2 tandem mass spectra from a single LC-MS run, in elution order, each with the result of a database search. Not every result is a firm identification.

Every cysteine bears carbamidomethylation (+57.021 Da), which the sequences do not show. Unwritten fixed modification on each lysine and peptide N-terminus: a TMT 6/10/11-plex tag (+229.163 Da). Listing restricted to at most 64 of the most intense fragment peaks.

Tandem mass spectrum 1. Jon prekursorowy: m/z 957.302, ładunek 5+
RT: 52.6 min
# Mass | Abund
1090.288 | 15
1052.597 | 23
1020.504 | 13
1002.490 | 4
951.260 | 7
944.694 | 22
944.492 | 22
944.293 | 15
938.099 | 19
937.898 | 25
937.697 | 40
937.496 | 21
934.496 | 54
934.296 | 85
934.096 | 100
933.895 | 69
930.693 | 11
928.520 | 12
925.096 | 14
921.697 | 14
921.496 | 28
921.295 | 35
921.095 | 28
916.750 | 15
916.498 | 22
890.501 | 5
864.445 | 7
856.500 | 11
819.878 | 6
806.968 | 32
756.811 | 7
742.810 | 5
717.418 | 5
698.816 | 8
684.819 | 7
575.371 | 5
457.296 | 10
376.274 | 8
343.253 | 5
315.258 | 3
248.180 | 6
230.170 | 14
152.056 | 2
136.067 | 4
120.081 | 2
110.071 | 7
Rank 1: INPYM(ox)SS(ph)PCHIEMILTEKEQIVPKPEEEVAQK at M+2
Match confidence: moderate
Competing matches: INPYM(ox)S(ph)SPCHIEMILTEKEQIVPKPEEEVAQK at M+2, very low
The doubt is over which residue is modified.
Protein: Large ribosomal subunit protein uL22 (RPL17, P18621)
Interpreted peaks (top candidate): 110.071 is imm(H) | 230.170 is tag ion | 315.258 is a1 | 343.253 is b1 | 376.274 is y1 | 457.296 is b2 | 575.371 is y3 | 717.418 is b4 | 756.811 is b10^2 | 806.968 is y10^2 | 856.500 is y11^2 | 864.445 is b5 | 1020.504 is b7-98 | 1052.597 is y21^3 | 1090.288 is y22^3

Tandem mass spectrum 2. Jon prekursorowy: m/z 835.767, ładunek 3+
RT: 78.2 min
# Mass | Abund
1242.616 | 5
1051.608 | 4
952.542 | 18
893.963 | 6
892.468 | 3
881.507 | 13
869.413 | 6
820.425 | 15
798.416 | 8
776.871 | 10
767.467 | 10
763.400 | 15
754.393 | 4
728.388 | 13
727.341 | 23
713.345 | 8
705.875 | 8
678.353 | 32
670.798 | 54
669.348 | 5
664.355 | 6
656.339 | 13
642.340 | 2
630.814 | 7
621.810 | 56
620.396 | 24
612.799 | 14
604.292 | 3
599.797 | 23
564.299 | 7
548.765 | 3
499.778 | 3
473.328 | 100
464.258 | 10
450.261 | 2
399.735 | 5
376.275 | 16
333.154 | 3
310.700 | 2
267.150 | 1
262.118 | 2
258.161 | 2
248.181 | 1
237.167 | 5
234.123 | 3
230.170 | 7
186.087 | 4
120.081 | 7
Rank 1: ERITS(ph)EAEDLVANFFPK at M+1
Match confidence: moderate
Competing matches: ERIT(ph)SEAEDLVANFFPK at M+1, very low
The doubt is over which residue is modified.
Protein: Proteasome activator complex subunit 3 (PSME3, P61289)
Interpreted peaks (top candidate): 120.081 is imm(F) | 186.087 is int. AN | 230.170 is tag ion | 234.123 is int. NF-28 | 237.167 is y2^2 | 258.161 is b2^2 | 262.118 is int. NF | 310.700 is y3^2 | 333.154 is int. ANF | 376.275 is y1 | 399.735 is b5-98^2 | 464.258 is b6-98^2 | 473.328 is y2 | 499.778 is b7-98^2 | 548.765 is b7^2 | 564.299 is b8-98^2 | 620.396 is y3 | 621.810 is b9-98^2 | 670.798 is b9^2 | 678.353 is b10-98^2 | 727.341 is b10^2 | 763.400 is b12-98^2 | 767.467 is y4 | 776.871 is b11^2 | 820.425 is b13-98^2 | 869.413 is b13^2 | 881.507 is y5 | 893.963 is b14-98^2 | 952.542 is y6 | 1051.608 is y7 | 1242.616 is b9-98

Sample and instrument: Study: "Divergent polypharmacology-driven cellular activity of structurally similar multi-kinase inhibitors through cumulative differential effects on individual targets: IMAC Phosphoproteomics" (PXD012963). This sample is of Homo sapiens origin. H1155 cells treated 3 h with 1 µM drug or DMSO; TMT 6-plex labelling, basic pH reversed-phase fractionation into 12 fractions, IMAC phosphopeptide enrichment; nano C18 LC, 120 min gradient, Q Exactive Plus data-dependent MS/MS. Sample details: strain: NCI-H1155; material: cells; health: lung cancer cell line; dose: 1 µM; time: 3 h; extract: IMAC phosphopeptide enrichment; tmt channels: DMSO vehicle, foretinib, cabozantinib (duplicates each). Protease used: trypsin.